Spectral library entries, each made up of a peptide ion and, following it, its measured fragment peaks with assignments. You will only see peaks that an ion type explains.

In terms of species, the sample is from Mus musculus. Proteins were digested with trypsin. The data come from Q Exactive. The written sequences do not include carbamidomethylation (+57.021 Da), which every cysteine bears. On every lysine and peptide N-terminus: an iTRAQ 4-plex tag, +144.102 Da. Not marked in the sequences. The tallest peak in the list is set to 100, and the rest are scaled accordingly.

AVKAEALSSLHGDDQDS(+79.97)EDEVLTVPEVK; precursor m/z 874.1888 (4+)
102.055: 11% (imm(E))
110.072: 15% (imm(H))
145.109: 6% (tag ion)
197.129: 8% (VP internal)
199.108: 7% (PE-CO internal)
227.103: 15% (PE internal)
245.077: 7% (ED internal)
291.215: 36% (y1)
308.693: 18% (y4²⁺)
390.283: 38% (y2)
394.249: 6% (b5²⁺)
429.768: 5% (b6²⁺)
486.311: 5% (b7²⁺)
501.315: 4% (y3-H2O)
519.326: 10% (y3)
561.637: 7% (b14³⁺)
564.338: 7% (b9-H2O²⁺)
587.412: 7% (b3)
616.379: 100% (y4)
642.666: 4% (b16³⁺)
715.447: 8% (y5)
779.688: 4% (b19³⁺)
784.440: 5% (b13²⁺)
787.494: 6% (b5)
816.496: 9% (y6)
841.952: 9% (b14²⁺)
858.530: 7% (b6)
905.982: 7% (b15²⁺)
929.578: 6% (y7)
963.497: 8% (b16²⁺)
971.615: 5% (b7)
1120.039: 12% (b19-H3PO4²⁺)
1184.563: 11% (b20-H3PO4²⁺)
1240.751: 5% (b10-H2O)
Confidence in the match: 0.98

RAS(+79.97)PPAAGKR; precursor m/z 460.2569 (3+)
112.087: 24% (imm(R-NH3))
145.109: 16% (tag ion)
158.092: 13% (y1-NH3)
175.119: 55% (y1)
221.138: 34% (b3-H3PO4²⁺)
269.665: 65% (b4-H3PO4²⁺)
372.236: 80% (y6²⁺)
420.763: 62% (y7²⁺)
427.599: 100% (p-H3PO4³⁺)
441.269: 83% (b3-H3PO4)
490.792: 12% (y9-H3PO4²⁺)
575.375: 19% (y4)
646.413: 26% (y5)
743.464: 48% (y6)
840.517: 11% (y7)
Confidence in the match: 0.99

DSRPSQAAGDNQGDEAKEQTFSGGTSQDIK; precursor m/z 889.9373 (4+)
101.071: 18% (imm(Q))
120.081: 20% (imm(F))
145.109: 18% (tag ion)
260.136: 20% (b1)
291.215: 76% (y1)
404.299: 100% (y2)
408.210: 15% (b6²⁺)
443.728: 23% (b7²⁺)
479.248: 17% (b8²⁺)
503.269: 13% (b3)
507.758: 10% (b9²⁺)
519.325: 27% (y3)
565.273: 53% (b10²⁺)
613.781: 10% (b11-NH3²⁺)
622.295: 23% (b11²⁺)
630.359: 14% (y4-NH3)
686.321: 19% (b12²⁺)
734.416: 19% (y5)
772.345: 11% (b14²⁺)
772.848: 13% (b14²⁺ M+1)
815.410: 10% (b6)
949.512: 19% (y8)
1036.540: 19% (y9)
1129.537: 22% (b10)
1243.572: 12% (b11)
Confidence in the match: 0.99